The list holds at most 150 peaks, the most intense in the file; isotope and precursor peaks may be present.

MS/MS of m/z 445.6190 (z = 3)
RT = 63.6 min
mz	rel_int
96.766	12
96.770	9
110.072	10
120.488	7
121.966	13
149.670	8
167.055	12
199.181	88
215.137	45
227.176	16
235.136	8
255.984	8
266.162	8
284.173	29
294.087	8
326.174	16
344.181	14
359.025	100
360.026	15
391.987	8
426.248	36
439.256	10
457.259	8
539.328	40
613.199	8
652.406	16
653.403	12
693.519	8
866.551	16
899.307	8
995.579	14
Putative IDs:
1) ILLETLLLAAHK - 99%
Calculated mass: 1333.8333 Da
Error: +1.4 ppm
Bond coverage: 6 of 11
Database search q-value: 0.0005
Protein match: Glucokinase regulatory protein (Gckr, Q07071)
Residues whose order the peaks leave open: T5-L7, H11-K12
Ions assigned: 110.072 immonium H, 199.181 a2, 227.176 b2, 266.162 y2-H2O, 284.173 y2, 326.174 internal LET-H2O, 344.181 internal LET, 426.248 y4, 539.328 y5, 866.551 y8, 995.579 y9

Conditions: The specimen is from Rattus norvegicus. The sample: treatment: vehicle (DMSO); dose: 0 µM (1% DMSO); time: 24 h. Protein digestion was performed with trypsin. Note that the instrument was Q Exactive.